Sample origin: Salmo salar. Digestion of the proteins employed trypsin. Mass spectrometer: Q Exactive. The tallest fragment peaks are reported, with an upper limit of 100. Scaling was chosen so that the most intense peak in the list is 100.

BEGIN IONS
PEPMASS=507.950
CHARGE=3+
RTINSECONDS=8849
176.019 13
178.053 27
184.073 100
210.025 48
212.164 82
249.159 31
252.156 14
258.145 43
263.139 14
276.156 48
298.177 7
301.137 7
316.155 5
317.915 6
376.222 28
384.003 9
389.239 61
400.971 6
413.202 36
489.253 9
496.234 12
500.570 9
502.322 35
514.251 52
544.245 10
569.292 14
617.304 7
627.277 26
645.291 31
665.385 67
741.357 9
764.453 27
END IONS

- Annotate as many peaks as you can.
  [(276.156, "y2 +EK"), (389.239, "y3 +L"), (502.322, "y4 +L"), (665.385, "y5 +Y"), (764.453, "y6 +V"), (514.251, "b5"), (645.291, "b6 +M"), (258.145, "y2-H2O"), (627.277, "b6-H2O"), (263.139, "int. VY"), (298.177, "int. PIS"), (376.222, "int. LVY"), (413.202, "int. PISD"), (544.245, "int. PISDM")]

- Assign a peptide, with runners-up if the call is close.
  TPISDMLVYLLEK 0.90

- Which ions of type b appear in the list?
  b5 and b6.

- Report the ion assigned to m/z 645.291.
  Peak at m/z 645.291, assigned b6: the first 6 residues (TPISDM), charge 1+.